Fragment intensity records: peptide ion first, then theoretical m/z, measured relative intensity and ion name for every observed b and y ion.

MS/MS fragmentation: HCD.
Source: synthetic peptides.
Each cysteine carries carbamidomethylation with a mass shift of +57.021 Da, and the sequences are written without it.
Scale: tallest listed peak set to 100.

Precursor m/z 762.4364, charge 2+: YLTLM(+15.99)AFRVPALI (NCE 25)
132.10 34 y1+
245.19 59 y2+
277.15 51 b2+
413.28 81 y4+
640.35 69 b11++
668.45 29 y6+
815.51 40 y7+
1012.53 37 b8+
1033.59 100 y9+
1111.60 72 b9+
1146.67 24 y10+

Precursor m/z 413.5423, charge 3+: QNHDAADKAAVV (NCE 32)
118.09 100 y1+
217.15 12 y2+
243.11 5 b2+
248.10 8 b4++
283.62 4 b5++
380.17 7 b3+
440.70 6 b8++
476.22 7 b9++
487.32 4 y5+
511.74 4 b10++
566.23 9 b5+
602.35 4 y6+
637.27 10 b6+
752.30 45 b7+
880.39 5 b8+

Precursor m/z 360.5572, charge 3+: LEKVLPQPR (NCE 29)
175.12 60 y1+
243.13 11 b2+
249.15 31 y4++
272.17 90 y2+
371.23 8 b3+
400.23 19 y3+
419.27 8 y7++
470.30 27 b4+
483.79 8 y8++
497.28 100 y4+
583.38 20 b5+
610.37 20 y5+
709.44 20 y6+

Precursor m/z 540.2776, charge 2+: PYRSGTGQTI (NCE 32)
132.10 19 y1+
233.15 58 y2+
261.12 2 b2+
331.67 2 b6++
360.18 3 b7++
361.21 1 y3+
417.22 9 b3+
424.21 32 b8++
474.73 15 b9++
504.26 3 b4+
561.28 6 b5+
662.33 16 b6+
663.33 4 y7+
719.35 37 b7+
847.41 100 b8+
948.45 13 b9+
982.50 14 y9+

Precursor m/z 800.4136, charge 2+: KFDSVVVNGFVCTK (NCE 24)
147.11 16 y1+
248.16 19 y2+
276.17 20 b2+
391.20 36 b3+
408.19 39 y3+
478.23 5 b4+
507.26 17 y4+
577.30 54 b5+
654.33 4 y5+
676.37 47 b6+
711.35 26 y6+
736.37 6 y13++
775.43 43 b7+
825.39 76 y7+
924.46 83 y8+
1023.53 100 y9+
1093.57 14 b10+
1122.60 16 y10+
1192.64 22 b11+
1209.63 36 y11+
1324.66 49 y12+
1352.67 8 b12+
1471.72 30 y13+

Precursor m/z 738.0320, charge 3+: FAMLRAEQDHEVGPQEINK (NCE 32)
147.11 53 y1+
219.11 19 b2+
261.16 49 y2+
310.17 13 b5++
374.24 16 y3+
575.80 16 y10++
600.28 82 b10++
664.81 100 b11++
714.34 42 b12++
728.39 19 y6+
742.85 57 b13++
785.42 58 y7+
791.38 20 b14++
819.42 19 b7+
855.41 59 b15++
884.48 42 y8+
919.93 100 b16++
1033.49 22 b18++
1062.50 65 b9+

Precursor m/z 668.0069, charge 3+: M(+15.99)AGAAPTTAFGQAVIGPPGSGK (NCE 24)
219.08 18 b2+
276.10 8 b3+
347.14 12 b4+
356.70 10 y8++
418.18 23 b5+
445.24 9 y5+
542.29 59 y6+
599.31 100 y7+
607.83 8 y13++
712.40 64 y8+
717.32 11 b8+
788.36 31 b9+
792.92 12 y17++
811.47 31 y9+
882.50 16 y10+
935.43 10 b10+
992.45 11 b11+
1067.58 10 y12+
1120.51 8 b12+
1191.55 24 b13+
1290.61 14 b14+

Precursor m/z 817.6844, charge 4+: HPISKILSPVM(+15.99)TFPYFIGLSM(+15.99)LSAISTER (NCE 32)
175.12 27 y1+
235.12 17 b2+
348.20 4 b3+
405.21 10 y3+
407.23 3 b11+++
435.24 5 b4+
492.24 51 y4+
512.26 7 y9++
522.29 10 b14+++
555.78 4 y10++
576.64 4 b15+++
605.33 39 y5+
610.35 5 b11++
612.32 4 y11++
625.67 7 b16+++
660.87 11 b12++
663.36 4 b17+++
676.36 43 y6+
682.37 11 b18+++
697.37 7 y13++
734.41 35 b13++
749.07 8 b20+++
763.39 100 y7+
782.93 5 b14++
864.46 38 b15++
876.48 47 y8+
938.00 48 b16++
994.54 15 b17++
1023.05 18 b18++
1110.55 26 y10+
1280.65 11 y12+
1467.80 6 b13+

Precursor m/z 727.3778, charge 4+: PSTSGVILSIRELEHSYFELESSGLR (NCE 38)
175.12 69 y1+
185.09 62 b2+
286.14 12 b3+
288.20 10 y2+
345.22 16 y3+
373.17 6 b4+
430.19 4 b5+
519.29 97 y5+
529.26 13 b6+
540.63 8 b15+++
569.64 5 b16+++
642.35 6 b7+
648.33 86 y6+
741.91 9 b14++
761.42 100 y7+
810.44 9 b15++
842.46 9 b9+
845.45 8 y22+++
874.46 4 y23+++
890.46 86 y8+
935.49 5 b17++
955.55 10 b10+
976.48 6 y16++
1033.02 6 y17++
1037.53 91 y9+
1076.54 25 y18++
1111.65 9 b11+
1133.08 33 y19++
1189.62 30 y20++
1200.59 39 y10+
1267.67 11 y22++
1287.62 39 y11+
1311.18 8 y23++
1424.68 10 y12+

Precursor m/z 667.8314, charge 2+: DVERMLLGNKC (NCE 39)
179.05 100 y1+
215.10 24 b2+
307.14 57 y2+
316.15 2 b5++
344.15 8 b3+
372.69 1 b6++
421.19 7 y3+
478.21 14 y4+
496.26 1 y8++
500.25 61 b4+
578.81 2 b10++
591.29 6 y5+
631.29 44 b5+
704.38 3 y6+
744.37 74 b6+
857.45 47 b7+
914.48 49 b8+
991.52 2 y8+
1028.52 60 b9+
1120.56 5 y9+
1156.61 15 b10+

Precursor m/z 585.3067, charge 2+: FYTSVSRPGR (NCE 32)
175.12 100 y1+
311.14 50 b2+
329.19 40 y3+
412.19 11 b3+
430.24 28 y8++
511.77 46 y9++
572.33 16 y5+
758.43 23 y7+
841.42 31 b7+
859.47 56 y8+

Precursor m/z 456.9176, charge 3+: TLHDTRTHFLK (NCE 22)
147.11 7 y1+
215.14 11 b2+
260.20 2 y2+
352.20 4 b3+
451.76 68 y7++
467.22 26 b4+
481.74 3 b8++
509.28 14 y8++
555.28 12 b9++
577.81 100 y9++
611.82 13 b10++
634.35 4 y10++
902.52 1 y7+

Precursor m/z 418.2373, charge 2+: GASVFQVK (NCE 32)
129.07 29 b2+
147.11 10 y1+
216.10 11 b3+
246.18 29 y2+
261.16 2 y4++
310.69 1 y5++
374.24 11 y3+
462.23 9 b5+
521.31 100 y4+
620.38 21 y5+
707.41 41 y6+

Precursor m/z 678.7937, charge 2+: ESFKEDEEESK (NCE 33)
147.11 35 y1+
217.08 15 b2+
234.14 100 y2+
363.19 13 y3+
492.23 21 y4+
497.22 38 y8++
570.76 36 y9++
614.27 30 y10++
621.27 38 y5+
621.29 38 b5+
736.30 52 y6+
736.31 52 b6+
865.34 95 y7+
865.36 95 b7+
993.44 46 y8+
994.40 24 b8+
1123.44 16 b9+
1140.51 10 y9+